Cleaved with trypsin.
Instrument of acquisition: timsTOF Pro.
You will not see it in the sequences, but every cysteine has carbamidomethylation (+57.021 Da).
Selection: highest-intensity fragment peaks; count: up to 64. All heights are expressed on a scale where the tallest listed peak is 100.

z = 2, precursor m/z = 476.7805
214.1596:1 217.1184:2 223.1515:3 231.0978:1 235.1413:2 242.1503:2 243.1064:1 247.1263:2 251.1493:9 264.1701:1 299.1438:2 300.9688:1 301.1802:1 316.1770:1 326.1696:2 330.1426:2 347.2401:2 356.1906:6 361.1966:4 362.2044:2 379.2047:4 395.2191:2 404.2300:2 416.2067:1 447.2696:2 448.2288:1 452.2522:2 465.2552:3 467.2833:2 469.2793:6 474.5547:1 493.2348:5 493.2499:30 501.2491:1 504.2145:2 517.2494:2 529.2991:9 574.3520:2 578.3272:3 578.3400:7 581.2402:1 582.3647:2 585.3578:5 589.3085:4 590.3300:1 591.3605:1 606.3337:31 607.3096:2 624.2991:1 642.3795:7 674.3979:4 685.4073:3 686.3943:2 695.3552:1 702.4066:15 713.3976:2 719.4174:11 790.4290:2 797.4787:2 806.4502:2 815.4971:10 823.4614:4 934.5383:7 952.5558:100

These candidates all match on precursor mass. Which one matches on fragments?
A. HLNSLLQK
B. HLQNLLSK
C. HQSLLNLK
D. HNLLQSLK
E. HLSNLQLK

Best fit: B
In terms of matched b and y ions, the counts are 4 for A, 10 for B, 2 for C, 3 for D and 4 for E.

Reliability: secure
Fragment matches: 574.35 y5 | 702.41 y6 | 815.50 y7 | 251.15 b2 | 379.20 b3 | 493.25 b4 | 247.13 b4++ | 606.33 b5 | 719.42 b6 | 806.45 b7 | 217.12 y2-NH3 | 797.48 y7-H2O | 361.20 b3-H2O | 589.31 b5-NH3 | 395.22 b7-NH3++ | 223.15 a2 | 465.26 a4 | 578.34 a5 | 952.56 parent | 356.19 int. LQN